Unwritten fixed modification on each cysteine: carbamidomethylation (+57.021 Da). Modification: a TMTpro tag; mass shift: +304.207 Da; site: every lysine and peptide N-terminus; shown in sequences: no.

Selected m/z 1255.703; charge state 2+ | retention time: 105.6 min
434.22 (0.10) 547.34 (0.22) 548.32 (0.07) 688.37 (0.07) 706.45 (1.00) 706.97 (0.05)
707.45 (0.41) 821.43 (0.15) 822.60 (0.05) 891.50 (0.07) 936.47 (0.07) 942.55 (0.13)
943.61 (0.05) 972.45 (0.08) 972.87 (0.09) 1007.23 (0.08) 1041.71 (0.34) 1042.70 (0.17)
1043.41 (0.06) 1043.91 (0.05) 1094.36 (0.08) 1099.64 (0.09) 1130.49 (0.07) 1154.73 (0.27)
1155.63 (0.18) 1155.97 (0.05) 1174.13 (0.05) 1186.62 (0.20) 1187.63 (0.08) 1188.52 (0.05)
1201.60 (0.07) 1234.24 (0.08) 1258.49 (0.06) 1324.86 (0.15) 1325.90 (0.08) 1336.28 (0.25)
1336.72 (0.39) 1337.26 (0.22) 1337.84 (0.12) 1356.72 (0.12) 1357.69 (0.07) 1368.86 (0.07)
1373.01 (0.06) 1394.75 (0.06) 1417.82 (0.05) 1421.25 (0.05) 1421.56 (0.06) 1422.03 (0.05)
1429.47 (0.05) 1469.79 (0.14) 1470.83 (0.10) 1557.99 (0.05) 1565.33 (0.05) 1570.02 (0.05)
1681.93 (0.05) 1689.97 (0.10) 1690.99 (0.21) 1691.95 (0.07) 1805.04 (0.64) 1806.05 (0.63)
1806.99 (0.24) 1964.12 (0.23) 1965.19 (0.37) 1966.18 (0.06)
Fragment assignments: 706.45 y4+, 1805.04 b15+, 1806.05 b15+ 13C, 1041.71 b8+, 1154.73 b9+, 1964.12 y17+, 547.34 b2+, 1186.62 y8+, 1155.63 b9+ 13C, 1042.70 b8+ 13C, 1324.86 b11+, 821.43 y5+, 1469.79 y11+, 942.55 b7+, 1356.72 y10+, 1470.83 y11+ 13C, 1689.97 b14+, 434.22 b1+, 1099.64 y7+, 1325.90 b11+ 13C, 1187.63 y8+ 13C, 548.32 b2+ 13C, 1357.69 y10+ 13C, 936.47 y6+, 688.37 y4-H2O+, 1681.93 y13+, 822.60 y5+ 13C, 943.61 b7+ 13C
Best match: EIPGGALVLVASYDDPGTK
Confidence: high
Monoisotopic mass: 2509.3925 Da; Matched intensity: 59%; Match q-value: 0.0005; Stretches of unproven order: P3-A6, V10-A11, P16-K19

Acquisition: Organism: Macaca mulatta. The sample: run type: fraction series; material: seminal fluid; mixed conditions: pre-THC, moderate THC, heavy THC and post-discontinuation samples plus pooled reference. The peptides come from proteins digested with trypsin. Acquisition was done on Orbitrap Fusion. Fragment masses are of low resolution, good to about 0.5 m/z.